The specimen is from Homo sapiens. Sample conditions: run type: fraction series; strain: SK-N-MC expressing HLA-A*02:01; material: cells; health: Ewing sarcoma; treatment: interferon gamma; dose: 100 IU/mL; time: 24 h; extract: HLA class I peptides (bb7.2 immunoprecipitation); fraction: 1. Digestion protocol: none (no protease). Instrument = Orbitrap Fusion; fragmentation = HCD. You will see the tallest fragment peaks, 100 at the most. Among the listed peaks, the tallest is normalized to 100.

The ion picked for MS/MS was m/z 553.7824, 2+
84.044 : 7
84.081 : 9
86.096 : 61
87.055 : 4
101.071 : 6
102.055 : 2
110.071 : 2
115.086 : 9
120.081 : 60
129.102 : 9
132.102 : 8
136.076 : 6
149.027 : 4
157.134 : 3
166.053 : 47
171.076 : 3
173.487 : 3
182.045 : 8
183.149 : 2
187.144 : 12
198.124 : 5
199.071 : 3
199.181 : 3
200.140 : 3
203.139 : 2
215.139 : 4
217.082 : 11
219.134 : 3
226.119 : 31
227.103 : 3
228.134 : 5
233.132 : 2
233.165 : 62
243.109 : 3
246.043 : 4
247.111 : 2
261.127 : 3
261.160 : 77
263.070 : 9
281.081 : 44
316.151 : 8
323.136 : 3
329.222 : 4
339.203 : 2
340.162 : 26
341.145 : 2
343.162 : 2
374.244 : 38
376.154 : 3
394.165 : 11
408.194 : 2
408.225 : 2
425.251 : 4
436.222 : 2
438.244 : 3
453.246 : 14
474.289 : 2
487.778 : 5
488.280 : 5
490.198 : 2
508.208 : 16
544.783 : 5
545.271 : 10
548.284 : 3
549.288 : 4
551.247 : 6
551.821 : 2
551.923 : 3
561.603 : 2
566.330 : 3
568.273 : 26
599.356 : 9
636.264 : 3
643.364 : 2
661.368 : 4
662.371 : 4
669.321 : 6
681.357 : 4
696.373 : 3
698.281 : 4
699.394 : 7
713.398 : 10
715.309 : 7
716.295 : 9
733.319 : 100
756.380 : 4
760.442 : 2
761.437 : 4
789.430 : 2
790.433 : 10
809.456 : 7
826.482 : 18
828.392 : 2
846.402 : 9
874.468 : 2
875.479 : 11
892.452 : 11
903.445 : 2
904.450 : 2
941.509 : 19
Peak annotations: 166.053 = y1, 281.081 = y2, 394.165 = y3, 508.208 = y4, 636.264 = y5, 733.319 = y6, 846.402 = y7, 261.160 = b2, 374.244 = b3, 599.356 = b5, 713.398 = b6, 826.482 = b7, 941.509 = b8, 102.055 = y1-CH4SO, 217.082 = y2-CH4SO, 263.070 = y2-H2O, 376.154 = y3-H2O, 490.198 = y4-H2O, 669.321 = y6-CH4SO, 715.309 = y6-H2O, 716.295 = y6-NH3, 828.392 = y7-H2O, 696.373 = b6-NH3, 809.456 = b7-NH3, 233.165 = a2, 545.271 = p-NH3^2+, 198.124 = int. PQ-CO, 200.140 = int. NL-CO, 226.119 = int. PQ, 228.134 = int. NL, 243.109 = int. QN, 339.203 = int. LPQ, 340.162 = int. PQN, 343.162 = int. NLD, 453.246 = int. LPQN, 568.273 = int. PQNLD, 84.044 = imm Q-NH3, 86.096 = imm L/I, 87.055 = imm N, 101.071 = imm Q, 120.081 = imm F
Putative peptide: FLLPQNLDM(+15.99), 99%
Modified residues: oxidation on M9
Chemical formula: C50H79N11O15S
Error: +2.2 ppm
Backbone bonds with an ion: 7 of 8
Source protein: MutS protein homolog 5 (MSH5, O43196)
Organism: Homo sapiens
Order taken from the database: F1-L2